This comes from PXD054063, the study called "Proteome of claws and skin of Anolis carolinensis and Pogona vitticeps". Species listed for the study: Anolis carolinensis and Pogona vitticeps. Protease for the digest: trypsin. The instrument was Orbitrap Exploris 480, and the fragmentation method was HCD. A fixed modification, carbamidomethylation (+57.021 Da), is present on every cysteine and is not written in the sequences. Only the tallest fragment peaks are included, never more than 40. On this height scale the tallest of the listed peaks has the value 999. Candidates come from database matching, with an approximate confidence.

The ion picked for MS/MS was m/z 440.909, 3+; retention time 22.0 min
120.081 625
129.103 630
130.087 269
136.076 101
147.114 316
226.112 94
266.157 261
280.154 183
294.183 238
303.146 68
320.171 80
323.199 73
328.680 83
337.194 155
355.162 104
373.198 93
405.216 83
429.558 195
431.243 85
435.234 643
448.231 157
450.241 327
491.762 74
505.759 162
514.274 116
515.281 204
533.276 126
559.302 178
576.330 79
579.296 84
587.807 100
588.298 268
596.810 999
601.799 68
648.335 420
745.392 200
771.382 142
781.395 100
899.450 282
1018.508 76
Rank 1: KYRQPPEQFK
Posterior probability: 99%
Next best: none close
Matched intensity: 83% | Bond coverage: 7 of 9 | Protein match: Nebulin isoform X1 (NEB, A0ABM5F1Q5) | Precursor neutral mass: 1319.705 Da
Labelled peaks:
- 147.114: y1
- 294.183: y2
- 648.335: y5
- 745.392: y6
- 373.198: y6++
- 515.281: y8++
- 596.810: y9++
- 576.330: b4
- 337.194: b5++
- 450.241: b7++
- 514.274: b8++
- 587.807: b9++
- 129.103: y1-H2O
- 130.087: y1-NH3
- 405.216: y3-NH3
- 533.276: y4-H2O
- 588.298: y9-NH3++
- 431.243: b3-NH3
- 559.302: b4-NH3
- 280.154: b4-NH3++
- 328.680: b5-NH3++
- 505.759: b8-NH3++
- 579.296: b9-NH3++
- 435.234: prec-NH3+++
- 320.171: internal YR
- 355.162: internal PEQ
- 448.231: internal YRQ
- 120.081: immonium F
- 136.076: immonium Y